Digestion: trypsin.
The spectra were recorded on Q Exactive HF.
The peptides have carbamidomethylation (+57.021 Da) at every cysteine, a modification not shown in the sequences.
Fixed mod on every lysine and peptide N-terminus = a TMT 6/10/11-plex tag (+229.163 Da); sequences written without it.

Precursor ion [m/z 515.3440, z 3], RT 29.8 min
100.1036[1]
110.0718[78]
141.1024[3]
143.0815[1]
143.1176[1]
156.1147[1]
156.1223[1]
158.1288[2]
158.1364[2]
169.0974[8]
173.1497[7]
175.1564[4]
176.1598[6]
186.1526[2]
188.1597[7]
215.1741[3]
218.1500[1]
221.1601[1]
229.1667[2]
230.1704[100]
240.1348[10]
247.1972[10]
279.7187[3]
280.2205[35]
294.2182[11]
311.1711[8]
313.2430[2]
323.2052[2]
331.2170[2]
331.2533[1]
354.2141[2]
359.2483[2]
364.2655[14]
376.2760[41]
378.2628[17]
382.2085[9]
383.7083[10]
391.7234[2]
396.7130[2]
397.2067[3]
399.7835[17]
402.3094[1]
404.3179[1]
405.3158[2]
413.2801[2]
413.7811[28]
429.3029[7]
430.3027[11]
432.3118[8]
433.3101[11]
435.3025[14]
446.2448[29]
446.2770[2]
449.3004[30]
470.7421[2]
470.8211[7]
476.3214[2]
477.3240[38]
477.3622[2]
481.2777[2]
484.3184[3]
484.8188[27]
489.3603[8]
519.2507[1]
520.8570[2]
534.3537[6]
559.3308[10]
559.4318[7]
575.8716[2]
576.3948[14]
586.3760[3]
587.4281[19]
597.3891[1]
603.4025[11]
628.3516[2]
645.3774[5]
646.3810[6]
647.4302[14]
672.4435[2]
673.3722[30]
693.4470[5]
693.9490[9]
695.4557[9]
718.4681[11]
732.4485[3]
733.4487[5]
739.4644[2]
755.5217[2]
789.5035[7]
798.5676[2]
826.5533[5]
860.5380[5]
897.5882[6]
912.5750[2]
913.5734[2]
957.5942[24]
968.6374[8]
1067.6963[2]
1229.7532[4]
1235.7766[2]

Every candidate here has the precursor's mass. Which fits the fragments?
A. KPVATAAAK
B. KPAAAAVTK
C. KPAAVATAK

Option B. Counting the matched b and y ions gives 5 for A, 20 for B and 11 for C.

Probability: 99%
Peak identities: 230.1704 (tag ion), 240.1348 (int PAA), 294.2182 (b1++), 311.1711 (int PAAA), 359.2483 (y1-NH3), 376.2760 (y1), 378.2628 (b3++), 382.2085 (int PAAAA), 413.7811 (b4++), 449.3004 (b5++), 477.3240 (y2), 481.2777 (int PAAAAV), 484.8188 (b6++), 534.3537 (b7++), 559.4318 (a1), 575.8716 (b8-H2O++), 576.3948 (y3), 587.4281 (b1), 647.4302 (y4), 718.4681 (y5), 755.5217 (b3), 789.5035 (y6), 826.5533 (b4), 860.5380 (y7), 897.5882 (b5), 957.5942 (y8), 968.6374 (b6), 1067.6963 (b7)
Likely also present: TDLNHENLK/3 at m/z 514.63, with 446.2448 (b2), 489.3603 (y2), 559.3308 (b3), 603.4025 (y3), 673.3722 (b4), 732.4485 (y4)